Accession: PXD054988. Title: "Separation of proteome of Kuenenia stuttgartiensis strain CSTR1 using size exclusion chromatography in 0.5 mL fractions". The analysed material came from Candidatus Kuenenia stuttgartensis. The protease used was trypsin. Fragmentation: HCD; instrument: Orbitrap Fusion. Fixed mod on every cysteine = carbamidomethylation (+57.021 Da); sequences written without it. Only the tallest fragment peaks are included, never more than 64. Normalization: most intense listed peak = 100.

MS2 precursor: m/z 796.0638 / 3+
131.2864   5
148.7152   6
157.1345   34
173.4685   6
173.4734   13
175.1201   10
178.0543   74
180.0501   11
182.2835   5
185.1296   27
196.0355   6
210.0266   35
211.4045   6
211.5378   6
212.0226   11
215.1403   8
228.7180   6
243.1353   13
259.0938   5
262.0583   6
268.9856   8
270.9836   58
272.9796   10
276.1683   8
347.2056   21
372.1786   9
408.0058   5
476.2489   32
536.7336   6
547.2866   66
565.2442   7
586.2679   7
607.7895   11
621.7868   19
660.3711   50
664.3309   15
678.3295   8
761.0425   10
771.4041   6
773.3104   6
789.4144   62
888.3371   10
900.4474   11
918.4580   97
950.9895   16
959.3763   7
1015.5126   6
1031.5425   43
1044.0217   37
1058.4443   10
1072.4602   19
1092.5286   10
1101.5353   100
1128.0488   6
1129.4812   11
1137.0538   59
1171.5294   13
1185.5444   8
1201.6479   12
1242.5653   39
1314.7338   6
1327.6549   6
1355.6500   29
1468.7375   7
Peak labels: 157.13 a2, 175.12 y1, 185.13 b2, 215.14 int. LE-28, 243.14 int. LE, 259.09 int. EE, 276.17 y2, 347.21 y3, 372.18 int. LEE, 476.25 y4, 536.73 b10^2, 547.29 y5, 621.79 b12^2, 660.37 y6, 678.33 b13^2, 771.40 y7-18, 789.41 y7, 900.45 y8-18, 918.46 y8, 950.99 y17^2, 1015.51 y18^2, 1031.54 y9, 1044.02 y19^2, 1072.46 b10, 1092.53 y20-18^2, 1101.54 y20^2, 1128.05 y21-18^2, 1137.05 y21^2, 1185.54 b11, 1201.65 y11, 1242.57 b12, 1314.73 y12, 1327.65 a13, 1355.65 b13, 1468.74 b14
Assignment: IAN(+0.98)GEGEREDIGLLEELAEATR
Certainty: 99%
Competing matches: none in contention
Mods: deamidation on N3 | Elemental formula: C99H164N28O40 | Monoisotopic mass: 2385.1660 Da | Explained intensity: 70% | Backbone bonds with an ion: 17 of 21 | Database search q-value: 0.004 | Neutral mass: 2385.170 Da | Residues the ladder does not order: G6-D10